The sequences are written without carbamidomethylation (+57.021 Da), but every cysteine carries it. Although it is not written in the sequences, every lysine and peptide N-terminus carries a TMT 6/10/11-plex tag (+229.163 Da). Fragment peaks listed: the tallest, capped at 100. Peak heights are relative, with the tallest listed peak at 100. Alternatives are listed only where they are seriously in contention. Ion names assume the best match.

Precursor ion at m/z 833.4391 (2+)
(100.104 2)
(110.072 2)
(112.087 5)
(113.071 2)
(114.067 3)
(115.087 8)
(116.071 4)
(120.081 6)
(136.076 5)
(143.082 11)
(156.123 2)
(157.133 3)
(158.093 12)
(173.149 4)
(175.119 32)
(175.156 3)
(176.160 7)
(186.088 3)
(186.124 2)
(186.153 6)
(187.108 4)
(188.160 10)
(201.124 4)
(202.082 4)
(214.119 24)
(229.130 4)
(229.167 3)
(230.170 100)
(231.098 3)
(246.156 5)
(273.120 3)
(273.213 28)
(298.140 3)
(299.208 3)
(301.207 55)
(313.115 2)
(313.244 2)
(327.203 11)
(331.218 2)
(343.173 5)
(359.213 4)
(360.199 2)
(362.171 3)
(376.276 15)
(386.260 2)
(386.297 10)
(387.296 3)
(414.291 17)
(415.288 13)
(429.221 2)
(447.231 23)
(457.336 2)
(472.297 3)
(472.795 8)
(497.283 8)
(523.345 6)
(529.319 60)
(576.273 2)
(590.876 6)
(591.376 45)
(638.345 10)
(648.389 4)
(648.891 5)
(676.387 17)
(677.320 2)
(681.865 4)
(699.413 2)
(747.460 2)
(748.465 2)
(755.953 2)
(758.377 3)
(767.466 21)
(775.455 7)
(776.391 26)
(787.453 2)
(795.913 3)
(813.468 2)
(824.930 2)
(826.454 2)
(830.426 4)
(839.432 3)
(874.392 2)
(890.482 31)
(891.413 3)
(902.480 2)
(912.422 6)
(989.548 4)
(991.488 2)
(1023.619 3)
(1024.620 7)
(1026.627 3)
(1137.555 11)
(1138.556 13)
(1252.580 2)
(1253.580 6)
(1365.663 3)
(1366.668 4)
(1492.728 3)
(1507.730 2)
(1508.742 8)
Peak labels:
  175.12 y1 +R
  246.16 y2 +A
  360.20 y3 +N
  447.23 y4 +S
  576.27 y5 +E
  677.32 y6 +T
  776.39 y7 +V
  891.41 y8 +D
  1137.56 y10 +FV
  1252.58 y11 +D
  1365.66 y12 +I
  301.21 b1 +A
  414.29 b2 +I
  529.32 b3 +D
  676.39 b4 +F
  775.46 b5 +V
  890.48 b6 +D
  989.55 b7 +V
  158.09 y1-NH3
  229.13 y2-NH3
  343.17 y3-NH3
  429.22 y4-H2O
  758.38 y7-H2O
  874.39 y8-NH3
  273.21 a1
  386.30 a2
  648.39 a4
  747.46 a5
  824.93 parent-NH3 2+
  186.09 int(NA)
  201.12 int(VT)
  202.08 int(SN)
  231.10 int(TE)
  273.12 int(SNA)
  362.17 int(DFV)
  112.09 imm(R-NH3)
  120.08 imm(F)
  230.17 cleaved tag
  1138.56 y10 13C
  1366.67 y12 13C
Possible sequences: {"AIDFVDVTESNAR": 0.99}
Modifications: only the fixed ones | Molecular formula: C69[13C]4H117N18[15N]O25 | Precursor mass error: +3.8 ppm | Protein match: Glutamine amidotransferase-like class 1 domain-containing protein 1 (Gatd1, Q8BFQ8) | Protein positions: 50-62 | Taxon: Mus musculus | Observed mass: 1664.864 Da

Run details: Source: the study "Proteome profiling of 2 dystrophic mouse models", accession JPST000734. The sample was obtained from Mus musculus. Sample conditions: strain: C57BL/6 background; material: tibialis anterior muscle; health: mixed: healthy and Duchenne muscular dystrophy models; time: 80 weeks of age; multiplexed genotypes: wild type, mdx, mdx52 (3 mice each); fraction: IEF fraction 16. Protease for the digest: trypsin. Tandem mass spectra were obtained on Q Exactive by means of HCD fragmentation.